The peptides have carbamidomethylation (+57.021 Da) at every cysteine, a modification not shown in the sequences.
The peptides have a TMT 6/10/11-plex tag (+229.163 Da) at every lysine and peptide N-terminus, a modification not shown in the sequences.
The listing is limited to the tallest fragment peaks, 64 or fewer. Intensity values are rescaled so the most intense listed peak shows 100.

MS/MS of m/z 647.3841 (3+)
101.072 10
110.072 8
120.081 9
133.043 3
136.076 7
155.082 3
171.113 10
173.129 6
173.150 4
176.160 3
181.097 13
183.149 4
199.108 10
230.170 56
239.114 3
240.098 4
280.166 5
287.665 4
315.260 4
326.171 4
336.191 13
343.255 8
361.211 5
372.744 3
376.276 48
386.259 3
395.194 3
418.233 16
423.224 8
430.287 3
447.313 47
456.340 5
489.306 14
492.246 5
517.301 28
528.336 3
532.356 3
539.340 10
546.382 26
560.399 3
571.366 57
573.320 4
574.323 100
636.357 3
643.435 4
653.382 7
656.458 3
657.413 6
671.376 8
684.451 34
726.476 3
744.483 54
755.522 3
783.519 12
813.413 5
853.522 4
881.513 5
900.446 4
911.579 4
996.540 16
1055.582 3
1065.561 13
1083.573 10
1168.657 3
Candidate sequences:
#1 MGVGPPLDSIPTVAK [99%]
Formula: C82[13C]8H152N18[15N]2O24S | Monoisotopic mass: 1939.1218 Da | Mass error: +4.5 ppm | Cleavages seen: 12 of 14 | Source protein: Titin (Ttn, A2ASS6) | Organism: Mus musculus | Order not shown by the fragments: P6-L7, P11-T12
Fragment matches:
101.072 10 unknown
110.072 8 unknown
120.081 9 unknown
133.043 3 unknown
136.076 7 unknown
155.082 3 internal-GP
171.113 10 internal-VA
173.129 6 unknown
173.150 4 unknown
176.160 3 unknown
181.097 13 internal-PT-H2O
183.149 4 unknown
199.108 10 internal-PT
230.170 56 cleaved tag
239.114 3 unknown
240.098 4 unknown
280.166 5 unknown
287.665 4 unknown
315.260 4 unknown
326.171 4 internal-PLD
336.191 13 unknown
343.255 8 unknown
361.211 5 b1
372.744 3 y5^2
376.276 48 y1
386.259 3 unknown
395.194 3 unknown
418.233 16 b2
423.224 8 internal-PPLD
430.287 3 y2-NH3
447.313 47 y2
456.340 5 unknown
489.306 14 a3
492.246 5 unknown
517.301 28 b3
528.336 3 unknown
532.356 3 unknown
539.340 10 unknown
546.382 26 y3
560.399 3 unknown
571.366 57 unknown
573.320 4 unknown
574.323 100 b4
636.357 3 unknown
643.435 4 unknown
653.382 7 unknown
656.458 3 unknown
657.413 6 unknown
671.376 8 b5
684.451 34 unknown
726.476 3 y5-H2O
744.483 54 y5
755.522 3 unknown
783.519 12 unknown
813.413 5 unknown
853.522 4 a7
881.513 5 b7
900.446 4 unknown
911.579 4 unknown
996.540 16 b8
1055.582 3 a9
1065.561 13 b9-H2O
1083.573 10 b9
1168.657 3 unknown

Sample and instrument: Derived from Mus musculus. Conditions of this sample: material: skeletal muscle. Digestion was done with trypsin. Data acquired on Q Exactive HF.